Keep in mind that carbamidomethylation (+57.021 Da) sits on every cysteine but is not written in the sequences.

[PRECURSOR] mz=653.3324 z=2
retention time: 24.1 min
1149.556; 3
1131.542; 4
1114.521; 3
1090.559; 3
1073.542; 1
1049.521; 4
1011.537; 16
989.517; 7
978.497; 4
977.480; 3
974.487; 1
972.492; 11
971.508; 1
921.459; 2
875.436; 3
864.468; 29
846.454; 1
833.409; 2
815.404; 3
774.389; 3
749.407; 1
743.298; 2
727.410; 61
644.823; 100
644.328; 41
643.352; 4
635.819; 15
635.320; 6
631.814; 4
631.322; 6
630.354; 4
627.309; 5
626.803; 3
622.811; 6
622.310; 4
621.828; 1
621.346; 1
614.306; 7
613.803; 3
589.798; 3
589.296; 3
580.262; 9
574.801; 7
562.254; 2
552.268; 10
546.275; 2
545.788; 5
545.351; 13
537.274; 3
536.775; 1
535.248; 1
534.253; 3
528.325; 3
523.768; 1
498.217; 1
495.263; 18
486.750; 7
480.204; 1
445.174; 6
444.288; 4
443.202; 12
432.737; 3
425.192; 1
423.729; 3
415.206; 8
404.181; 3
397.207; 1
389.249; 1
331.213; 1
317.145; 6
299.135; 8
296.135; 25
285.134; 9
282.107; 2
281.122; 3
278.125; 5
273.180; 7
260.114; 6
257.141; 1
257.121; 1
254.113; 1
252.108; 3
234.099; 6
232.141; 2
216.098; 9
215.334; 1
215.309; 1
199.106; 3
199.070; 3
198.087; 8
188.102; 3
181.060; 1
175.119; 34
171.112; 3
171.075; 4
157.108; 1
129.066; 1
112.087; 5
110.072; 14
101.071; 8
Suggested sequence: QSTPTMDLTRR - very high
Molecular formula: C52H92N18O19S
Cleavages seen: 5 of 10
Protein's organism: Frankia alni
Observed mass: 1304.650 Da
Stretches of unproven order: P4-D7, L8-R10
Ions assigned: 644.823 prec-NH3++, 644.328 prec-H2O++, 175.119 y1, 495.263 y8++, 545.351 y4, 972.492 y8-NH3, 216.098 b2, 299.135 b3-H2O, 101.071 a1, 198.087 b2-H2O, 486.750 y8-NH3++, 989.517 y8, 445.174 int PTMD, 317.145 b3, 545.788 y9++, 112.087 immonium R-NH3, 643.352 y5-NH3, 1131.542 b10, 1114.521 b10-NH3, 774.389 y6-NH3, 171.112 int TP-CO, 188.102 a2, 537.274 y9-NH3++, 199.070 b2-NH3, 199.106 int TP, 589.798 y10++ 13C, 528.325 y4-NH3, 589.296 y10++, 875.436 y7-NH3, 1090.559 y9, 743.298 b7-H2O, 1073.542 y9-NH3, 498.217 b5-NH3, 971.508 y8-H2O, 157.108 y1-H2O, 536.775 y9-H2O++
Another precursor seems to contribute: GTHFHPGELVGR [z=2] - 232.141 y2, 296.135 b3, 443.202 b4, 580.262 b5, 630.354 y6, 727.410 y7, 864.468 y8, 1011.537 y9

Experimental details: Species: Frankia alni ACN14a. Sample conditions: strain: ACN14a. Enzyme used for proteolysis: trypsin. These spectra were measured on Q Exactive.